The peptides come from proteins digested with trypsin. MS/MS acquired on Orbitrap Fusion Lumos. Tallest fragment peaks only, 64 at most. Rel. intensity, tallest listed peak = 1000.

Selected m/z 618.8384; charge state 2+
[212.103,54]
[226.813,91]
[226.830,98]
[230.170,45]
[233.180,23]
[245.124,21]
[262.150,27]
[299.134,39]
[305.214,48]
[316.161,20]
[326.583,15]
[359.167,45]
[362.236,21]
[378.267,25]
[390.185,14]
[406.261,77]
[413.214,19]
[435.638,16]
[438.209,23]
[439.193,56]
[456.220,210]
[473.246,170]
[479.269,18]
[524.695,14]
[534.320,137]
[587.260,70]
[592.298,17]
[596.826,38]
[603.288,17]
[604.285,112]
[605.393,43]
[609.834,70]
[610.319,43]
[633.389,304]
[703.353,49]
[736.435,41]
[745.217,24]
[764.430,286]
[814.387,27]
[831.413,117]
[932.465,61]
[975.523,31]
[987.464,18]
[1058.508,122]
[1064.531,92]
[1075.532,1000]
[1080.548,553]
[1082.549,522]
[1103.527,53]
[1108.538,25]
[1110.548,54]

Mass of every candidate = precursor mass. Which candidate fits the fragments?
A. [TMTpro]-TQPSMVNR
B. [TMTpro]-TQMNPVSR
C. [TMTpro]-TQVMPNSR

C

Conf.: 99%
Labelled peaks:
- 262.15: y2+
- 473.25: y4+
- 604.29: y5+
- 703.35: y6+
- 831.41: y7+
- 406.26: b1+
- 534.32: b2+
- 633.39: b3+
- 764.43: b4+
- 975.52: b6+
- 245.12: y2-NH3+
- 359.17: y3-NH3+
- 456.22: y4-NH3+
- 587.26: y5-NH3+
- 814.39: y7-NH3+
- 378.27: a1+
- 605.39: a3+
- 736.44: a4+
- 609.83: prec-H2O++
- 610.32: prec-NH3++
- 299.13: internal PNS
- 305.21: cleaved tag